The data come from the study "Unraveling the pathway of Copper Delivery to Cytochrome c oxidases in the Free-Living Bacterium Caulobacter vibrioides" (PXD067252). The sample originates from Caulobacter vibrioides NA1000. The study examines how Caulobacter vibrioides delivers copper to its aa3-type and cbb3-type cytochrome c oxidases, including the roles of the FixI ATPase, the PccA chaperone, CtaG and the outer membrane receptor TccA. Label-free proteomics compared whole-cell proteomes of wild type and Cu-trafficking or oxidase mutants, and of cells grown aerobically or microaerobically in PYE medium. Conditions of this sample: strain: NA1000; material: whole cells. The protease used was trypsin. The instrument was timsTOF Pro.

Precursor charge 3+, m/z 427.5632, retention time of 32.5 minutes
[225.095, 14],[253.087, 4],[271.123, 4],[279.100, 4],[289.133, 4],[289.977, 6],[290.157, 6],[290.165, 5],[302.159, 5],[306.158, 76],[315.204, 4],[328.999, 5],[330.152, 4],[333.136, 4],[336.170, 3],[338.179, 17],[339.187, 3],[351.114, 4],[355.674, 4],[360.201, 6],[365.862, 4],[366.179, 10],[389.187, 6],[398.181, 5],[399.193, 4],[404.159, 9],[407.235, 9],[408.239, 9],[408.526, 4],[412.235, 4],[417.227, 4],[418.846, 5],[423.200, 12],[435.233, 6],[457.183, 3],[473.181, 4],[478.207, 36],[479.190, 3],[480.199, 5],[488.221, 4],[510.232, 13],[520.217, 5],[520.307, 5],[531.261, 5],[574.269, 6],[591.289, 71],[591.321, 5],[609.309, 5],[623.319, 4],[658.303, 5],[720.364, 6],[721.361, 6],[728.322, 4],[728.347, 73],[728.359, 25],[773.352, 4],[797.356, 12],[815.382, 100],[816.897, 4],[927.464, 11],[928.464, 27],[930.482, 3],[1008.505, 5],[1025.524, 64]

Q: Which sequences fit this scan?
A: VGVPISHLGDMR [firm, 99%]

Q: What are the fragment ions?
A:
289.13 → y2-NH3
306.16 → y2
338.18 → int. ISH
355.67 → y6-H2O++
399.19 → y7-H2O++
404.16 → y3-NH3
423.20 → int. HLGD
435.23 → int. PISH
478.21 → y4
574.27 → y5-NH3
591.29 → y5
728.35 → y6
815.38 → y7
928.46 → y8
1025.52 → y9

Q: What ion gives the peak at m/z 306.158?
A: m/z 306.158, ion y2, the last 2 residues (MR), charge 1+.

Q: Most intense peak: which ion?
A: The signal at m/z 815.382 is annotated y7: the last 7 residues (SHLGDMR), charge 1+.

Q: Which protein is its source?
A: Methylmalonyl-CoA mutase MeaA-like protein (CCNA_03177, A0A0H3CCK3), residues 69 to 80.